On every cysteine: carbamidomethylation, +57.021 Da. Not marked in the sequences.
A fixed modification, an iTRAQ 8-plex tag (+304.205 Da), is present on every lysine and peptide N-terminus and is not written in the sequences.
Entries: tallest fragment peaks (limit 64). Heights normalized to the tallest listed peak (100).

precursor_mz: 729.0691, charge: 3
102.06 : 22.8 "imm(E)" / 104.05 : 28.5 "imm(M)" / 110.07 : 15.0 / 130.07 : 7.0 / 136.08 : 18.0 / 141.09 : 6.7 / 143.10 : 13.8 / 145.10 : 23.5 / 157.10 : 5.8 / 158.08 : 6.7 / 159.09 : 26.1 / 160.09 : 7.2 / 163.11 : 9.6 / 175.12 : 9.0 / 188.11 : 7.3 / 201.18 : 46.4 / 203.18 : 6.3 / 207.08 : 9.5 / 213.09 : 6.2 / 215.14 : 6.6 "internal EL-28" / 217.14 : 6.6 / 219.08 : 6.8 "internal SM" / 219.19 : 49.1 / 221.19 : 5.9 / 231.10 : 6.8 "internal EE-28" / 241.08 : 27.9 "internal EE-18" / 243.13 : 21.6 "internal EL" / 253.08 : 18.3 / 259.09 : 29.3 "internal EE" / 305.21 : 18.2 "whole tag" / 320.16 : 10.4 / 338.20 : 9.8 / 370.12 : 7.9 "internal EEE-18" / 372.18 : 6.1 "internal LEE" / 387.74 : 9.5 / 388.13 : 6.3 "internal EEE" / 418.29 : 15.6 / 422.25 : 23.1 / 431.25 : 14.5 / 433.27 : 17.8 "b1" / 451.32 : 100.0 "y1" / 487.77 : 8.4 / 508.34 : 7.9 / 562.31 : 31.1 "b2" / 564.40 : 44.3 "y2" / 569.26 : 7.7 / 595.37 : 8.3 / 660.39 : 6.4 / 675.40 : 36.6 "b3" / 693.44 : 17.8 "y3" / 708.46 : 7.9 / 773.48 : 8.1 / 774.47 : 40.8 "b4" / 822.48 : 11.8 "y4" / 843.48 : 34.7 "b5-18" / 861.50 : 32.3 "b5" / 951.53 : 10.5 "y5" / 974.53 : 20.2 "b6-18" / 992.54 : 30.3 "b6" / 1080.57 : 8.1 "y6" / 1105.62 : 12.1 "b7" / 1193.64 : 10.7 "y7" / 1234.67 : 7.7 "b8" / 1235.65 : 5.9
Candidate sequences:
* QELVSMLEEEELK, probability 99%
Mods: only the fixed ones
Calculated mass: 2184.1809 Da
Error: +2.1 ppm
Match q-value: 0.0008
Taxon: Penaeus vannamei

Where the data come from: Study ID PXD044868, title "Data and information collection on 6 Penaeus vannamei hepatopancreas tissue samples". The sample was taken from Penaeus vannamei. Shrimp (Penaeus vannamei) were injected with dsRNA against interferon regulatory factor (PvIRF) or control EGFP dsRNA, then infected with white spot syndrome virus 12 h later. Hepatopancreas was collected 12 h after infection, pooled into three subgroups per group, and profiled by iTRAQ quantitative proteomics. Experimental condition: material: hepatopancreas; treatment: white spot syndrome virus infection; time: 12 h post infection. Digestion: trypsin. MS used: Q Exactive HF.